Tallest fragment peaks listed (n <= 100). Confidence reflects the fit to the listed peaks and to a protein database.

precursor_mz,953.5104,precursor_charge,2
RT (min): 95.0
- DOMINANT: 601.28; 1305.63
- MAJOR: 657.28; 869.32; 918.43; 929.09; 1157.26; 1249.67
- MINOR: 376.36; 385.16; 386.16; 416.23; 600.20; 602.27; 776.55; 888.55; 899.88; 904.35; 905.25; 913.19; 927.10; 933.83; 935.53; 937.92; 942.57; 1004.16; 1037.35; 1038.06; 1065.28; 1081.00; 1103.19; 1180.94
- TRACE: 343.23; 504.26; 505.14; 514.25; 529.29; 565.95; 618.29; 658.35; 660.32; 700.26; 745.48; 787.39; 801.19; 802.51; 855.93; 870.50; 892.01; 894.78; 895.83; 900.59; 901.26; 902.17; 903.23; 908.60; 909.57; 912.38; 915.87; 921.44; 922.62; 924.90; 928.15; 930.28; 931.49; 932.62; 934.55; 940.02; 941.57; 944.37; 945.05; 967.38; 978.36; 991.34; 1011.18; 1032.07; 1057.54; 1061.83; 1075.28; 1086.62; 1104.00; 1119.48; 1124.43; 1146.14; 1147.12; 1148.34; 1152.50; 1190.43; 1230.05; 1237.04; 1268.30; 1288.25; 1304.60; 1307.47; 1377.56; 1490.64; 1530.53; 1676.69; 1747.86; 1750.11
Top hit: (tmt)-WLQPDSYADPQK(tmt)
Confidence: confident, 99%
PTMs: a TMT 6/10/11-plex tag on the N-terminus and a TMT 6/10/11-plex tag on K12; Calculated monoisotopic mass: 1905.0038 Da; Explained intensity: 47%; Backbone bonds with an ion: 9 of 11
What each peak is:
- b9, 1305.63
- y3, 601.28
- b3, 657.28
- y9, 1249.67
- b5, 869.32
- y7, 1037.35
- y3 13C, 602.27
- y1, 376.36
- b1, 416.23
- y10, 1377.56
- b5 13C, 870.50
- b2, 529.29
- b3 13C, 658.35
- y11, 1490.64
- b8, 1190.43
- b7, 1119.48
- y2, 504.26
- y5, 787.39

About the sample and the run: Taxonomy: Mus musculus. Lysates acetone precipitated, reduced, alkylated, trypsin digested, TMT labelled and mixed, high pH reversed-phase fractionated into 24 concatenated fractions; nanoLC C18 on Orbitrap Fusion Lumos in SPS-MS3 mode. Proteins were digested with trypsin. Fragmentation | CID. Low-resolution MS/MS; allow 0.5 m/z on fragment masses.